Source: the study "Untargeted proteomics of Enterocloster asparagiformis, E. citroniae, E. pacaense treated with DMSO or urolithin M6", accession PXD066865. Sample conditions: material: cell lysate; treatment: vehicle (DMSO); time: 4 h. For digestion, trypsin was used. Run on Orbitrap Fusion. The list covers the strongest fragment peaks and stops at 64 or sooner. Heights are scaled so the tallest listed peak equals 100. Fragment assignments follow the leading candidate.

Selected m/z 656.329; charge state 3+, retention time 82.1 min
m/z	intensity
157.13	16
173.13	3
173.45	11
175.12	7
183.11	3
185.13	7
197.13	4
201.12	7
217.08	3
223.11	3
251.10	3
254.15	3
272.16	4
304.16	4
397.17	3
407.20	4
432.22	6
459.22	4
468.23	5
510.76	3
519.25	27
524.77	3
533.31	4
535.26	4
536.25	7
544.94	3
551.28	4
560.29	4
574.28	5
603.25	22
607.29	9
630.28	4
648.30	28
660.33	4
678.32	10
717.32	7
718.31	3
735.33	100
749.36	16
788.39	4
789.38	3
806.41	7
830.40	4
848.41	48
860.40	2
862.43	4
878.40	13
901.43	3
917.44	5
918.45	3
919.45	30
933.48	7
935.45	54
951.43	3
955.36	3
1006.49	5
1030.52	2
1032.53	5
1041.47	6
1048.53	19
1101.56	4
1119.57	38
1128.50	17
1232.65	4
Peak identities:
- 175.12: y1
- 304.16: y2
- 432.22: y3
- 519.25: y4
- 648.30: y5
- 735.33: y6
- 848.41: y7
- 919.45: y8
- 1032.53: y9
- 660.33: y12++
- 533.31: b5
- 806.41: b8
- 935.45: b9
- 468.23: b9++
- 1048.53: b10
- 524.77: b10++
- 1119.57: b11
- 560.29: b11++
- 1232.65: b12
- 630.28: y5-H2O
- 717.32: y6-H2O
- 718.31: y6-NH3
- 830.40: y7-H2O
- 901.43: y8-H2O
- 788.39: b8-H2O
- 789.38: b8-NH3
- 917.44: b9-H2O
- 459.22: b9-H2O++
- 1030.52: b10-H2O
- 1101.56: b11-H2O
- 551.28: b11-H2O++
- 157.13: int. IA-CO
- 173.13: int. IS-CO
- 183.11: int. IS-H2O
- 185.13: int. IA
- 201.12: int. IS
- 217.08: int. SE
- 254.15: int. AIS-H2O
- 272.16: int. AIS
Top candidate: KYAGLDGTEIAISESQER (99%)
Modified residues: none
Monoisotopic mass: 1965.9643 Da